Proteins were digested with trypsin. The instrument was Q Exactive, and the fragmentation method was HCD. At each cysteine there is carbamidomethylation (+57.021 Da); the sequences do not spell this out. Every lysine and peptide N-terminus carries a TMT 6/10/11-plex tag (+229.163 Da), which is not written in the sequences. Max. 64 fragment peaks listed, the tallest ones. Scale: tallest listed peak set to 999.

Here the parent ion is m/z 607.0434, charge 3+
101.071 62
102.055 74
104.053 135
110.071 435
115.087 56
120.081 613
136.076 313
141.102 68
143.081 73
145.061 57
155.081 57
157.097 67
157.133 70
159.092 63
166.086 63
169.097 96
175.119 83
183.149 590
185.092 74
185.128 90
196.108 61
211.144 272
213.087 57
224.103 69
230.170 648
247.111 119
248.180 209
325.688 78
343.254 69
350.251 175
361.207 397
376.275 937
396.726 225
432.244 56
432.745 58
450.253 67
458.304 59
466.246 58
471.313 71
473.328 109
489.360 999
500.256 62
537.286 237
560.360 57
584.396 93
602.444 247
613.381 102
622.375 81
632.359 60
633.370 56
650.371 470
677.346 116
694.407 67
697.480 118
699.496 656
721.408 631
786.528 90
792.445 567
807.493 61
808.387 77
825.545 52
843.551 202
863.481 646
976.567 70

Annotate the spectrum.
y(1) at 376.275, y(2) at 489.360, y(3) at 602.444, y(4) at 699.496, y(4)++ at 350.251, y(5) at 786.528, y(6) at 843.551, b(2) at 450.253, b(3) at 537.286, b(4) at 650.371, b(5) at 721.408, b(6) at 792.445, b(7) at 863.481, b(8) at 976.567, y(6)-H2O at 825.545, b(2)-H2O at 432.244, b(4)-H2O at 632.359, a(4) at 622.375, int. AA-CO at 115.087, int. AA at 143.081, int. GS at 145.061, int. SP-CO at 157.097, int. IA-CO at 157.133, int. PI-CO at 183.149, int. SP at 185.092, int. IA at 185.128, int. PI at 211.144, Y immonium at 136.076, tag ion at 230.170

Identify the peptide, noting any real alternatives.
1. GYSIAAALGSPIIK	99%

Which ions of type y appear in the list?
y1, y2, y3, y4, y5 and y6.

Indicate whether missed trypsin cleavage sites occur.
Zero.